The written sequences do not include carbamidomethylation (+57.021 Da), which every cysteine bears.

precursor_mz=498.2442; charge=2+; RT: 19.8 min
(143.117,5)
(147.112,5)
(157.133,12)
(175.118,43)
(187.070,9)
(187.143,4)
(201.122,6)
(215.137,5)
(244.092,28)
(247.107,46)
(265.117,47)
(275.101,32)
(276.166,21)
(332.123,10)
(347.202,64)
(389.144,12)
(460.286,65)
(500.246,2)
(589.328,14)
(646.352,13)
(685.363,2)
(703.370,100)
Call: EYGGELATR (0.85)
Modifications: none; Elemental formula: C42H66N12O16; Share of listed intensity explained: 84%; Bonds covered: 7 of 8
Fragment matches: 175.118 is y1, 187.070 is GE internal, 244.092 is GGE internal, 265.117 is a2, 275.101 is b2-H2O, 276.166 is y2, 332.123 is b3-H2O, 347.202 is y3, 389.144 is b4-H2O, 460.286 is y4, 589.328 is y5, 646.352 is y6, 685.363 is y7-H2O, 703.370 is y7

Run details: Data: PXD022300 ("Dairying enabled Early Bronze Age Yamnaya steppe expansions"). Sample details: organism: Homo sapiens; material: dental calculus (ancient). Protease for the digest: trypsin. Instrument = Q Exactive HF.